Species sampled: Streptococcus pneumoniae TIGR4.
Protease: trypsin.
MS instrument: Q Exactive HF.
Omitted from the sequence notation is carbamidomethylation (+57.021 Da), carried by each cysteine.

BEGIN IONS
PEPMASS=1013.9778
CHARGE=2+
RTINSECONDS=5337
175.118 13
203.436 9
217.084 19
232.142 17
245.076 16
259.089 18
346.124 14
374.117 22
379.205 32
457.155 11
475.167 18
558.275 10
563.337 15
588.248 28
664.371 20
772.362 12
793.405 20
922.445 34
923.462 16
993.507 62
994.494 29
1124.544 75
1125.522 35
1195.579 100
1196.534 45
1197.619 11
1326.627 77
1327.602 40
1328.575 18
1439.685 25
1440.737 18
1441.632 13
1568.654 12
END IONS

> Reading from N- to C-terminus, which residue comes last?
Arginine (R).

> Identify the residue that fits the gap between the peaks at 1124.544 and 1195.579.
Gap: 71.035 | Match: alanine (A) | Residue mass: 71.037

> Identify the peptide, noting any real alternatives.
ITDEELMAMAEETAIFGR [very strong]

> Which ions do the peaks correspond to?
m/z 175.12: y1
m/z 232.14: y2
m/z 379.21: y3
m/z 563.34: y5
m/z 664.37: y6
m/z 793.41: y7
m/z 922.45: y8
m/z 993.51: y9
m/z 1124.54: y10
m/z 1195.58: y11
m/z 1326.63: y12
m/z 1439.69: y13
m/z 588.25: b5
m/z 245.08: DE internal
m/z 259.09: EE internal
m/z 346.12: TDE internal
m/z 374.12: DEE internal
m/z 475.17: TDEE internal

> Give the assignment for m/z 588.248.
What appears at m/z 588.248 is b5, namely the first 5 residues (ITDEE), charge 1+.

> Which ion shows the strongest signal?
m/z 1195.579 is identified as y11, representing the last 11 residues (AMAEETAIFGR), charge 1+.